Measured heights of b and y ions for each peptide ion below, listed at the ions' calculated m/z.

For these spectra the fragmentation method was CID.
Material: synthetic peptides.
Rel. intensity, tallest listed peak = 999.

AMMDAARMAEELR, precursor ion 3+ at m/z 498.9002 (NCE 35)
175.119 40 y1+
203.085 50 b2+
334.125 10 b3+
417.246 10 y3+
439.688 10 b8++
449.152 10 b4+
452.737 20 y7++
475.206 70 b9++
488.256 40 y8++
523.774 40 y9++
539.728 10 b10++
546.288 40 y4+
581.288 160 y10++
591.227 20 b6+
617.325 20 y5+
646.808 999 y11++
712.328 30 y12++

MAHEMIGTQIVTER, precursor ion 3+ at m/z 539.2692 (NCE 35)
175.119 20 y1+
252.642 20 y4++
300.617 10 b5++
304.162 60 y2+
309.184 70 y5++
357.159 20 b6++
373.214 70 y6++
405.209 440 y3+
423.738 30 y7++
436.194 70 b8++
452.248 50 y8++
469.186 20 b4+
500.223 440 b9++
504.278 999 y4+
508.790 30 y9++
556.765 490 b10++
600.227 30 b5+
606.299 300 b11++
617.362 440 y5+
656.823 70 b12++
713.311 110 b6+
721.344 20 b13++
745.420 90 y6+
770.332 30 b7+
871.380 50 b8+
903.489 10 y8+
999.439 120 b9+
1112.523 10 b10+

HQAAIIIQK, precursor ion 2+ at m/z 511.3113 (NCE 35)
147.113 10 y1+
204.603 10 b4++
266.125 310 b2+
275.171 90 y2+
317.687 20 b6++
337.162 50 b3+
374.229 30 b7++
388.255 130 y3+
408.199 50 b4+
442.782 60 y8++
501.340 180 y4+
521.283 120 b5+
614.424 60 y5+
634.367 330 b6+
685.461 170 y6+
747.451 260 b7+
756.498 999 y7+
875.510 150 b8+
884.556 360 y8+

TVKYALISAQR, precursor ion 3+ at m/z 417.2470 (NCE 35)
175.119 20 y1+
187.611 10 y3++
201.123 40 b2+
231.127 250 y4++
287.669 260 y5++
303.178 130 y2+
329.218 40 b3+
338.705 170 b6++
344.211 10 y6++
374.215 180 y3+
379.730 200 y7++
395.247 779 b7++
438.763 140 b8++
461.247 999 y4+
474.282 30 b9++
525.309 160 y9++
538.311 10 b10++
563.319 20 b5+
574.331 120 y5+
676.403 470 b6+
789.487 110 b7+

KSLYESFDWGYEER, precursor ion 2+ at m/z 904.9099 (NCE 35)
304.162 60 y2+
329.218 10 b3+
428.216 10 b7++
433.204 40 y3+
485.729 10 b8++
492.282 30 b4+
594.751 10 y9++
596.267 60 y4+
607.280 20 b10++
621.324 100 b5+
653.289 270 y5+
659.273 10 y10++
708.356 70 b6+
740.804 40 y11++
797.346 20 y12++
817.854 20 b13++
839.368 999 y6+
840.862 330 y13++
855.425 110 b7+
954.395 280 y7+
970.452 579 b8+
1101.464 210 y8+
1156.531 140 b9+
1188.496 549 y9+
1213.552 40 b10+
1317.538 280 y10+
1376.616 50 b11+
1480.602 200 y11+
1505.658 80 b12+
1593.686 130 y12+
1634.701 60 b13+
1680.718 180 y13+

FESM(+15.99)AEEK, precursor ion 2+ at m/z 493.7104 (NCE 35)
276.155 50 y2+
277.118 300 b2+
355.655 20 y6++
364.150 410 b3+
405.198 20 y3+
476.235 220 y4+
511.186 10 b4+
582.223 10 b5+
623.271 30 y5+
710.303 999 y6+
711.265 300 b6+
839.345 70 y7+
840.308 50 b7+

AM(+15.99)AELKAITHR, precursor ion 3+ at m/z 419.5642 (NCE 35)
175.119 30 y1+
207.116 30 y3++
219.080 90 b2+
263.658 20 y4++
290.117 50 b3+
299.177 60 y5++
312.178 30 y2+
330.673 20 b6++
363.224 50 y6++
366.191 30 b7++
413.226 290 y3+
484.288 50 y8++
519.806 999 y9++
526.310 60 y4+
532.244 30 b5+
541.787 20 b10++
593.324 120 y10++
597.347 120 y5+
660.339 20 b6+
731.376 30 b7+

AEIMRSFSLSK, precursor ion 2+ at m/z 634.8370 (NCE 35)
201.087 50 b2+
234.145 222 y2+
314.171 50 b3+
334.684 10 y6++
347.229 71 y3+
412.735 10 y7++
434.261 131 y4+
445.212 20 b4+
461.726 30 b8++
478.255 61 y8++
518.268 20 b9++
534.797 999 y9++
561.784 61 b10++
581.329 61 y5+
599.318 101 y10++
601.313 101 b5+
668.361 101 y6+
688.345 50 b6+
824.462 81 y7+
835.413 252 b7+
922.445 303 b8+
955.503 141 y8+
1035.529 787 b9+
1068.587 111 y9+
1122.561 474 b10+

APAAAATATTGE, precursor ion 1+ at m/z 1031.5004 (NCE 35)
311.171 102 b4+
382.208 282 b5+
407.177 51 y4+
453.246 333 b6+
554.293 538 b7+
579.262 205 y6+
625.330 948 b8+
650.299 333 y7+
721.336 154 y8+
726.378 640 b9+
792.373 359 y9+
827.426 589 b10+
863.411 128 y10+
884.447 999 b11+
960.463 154 y11+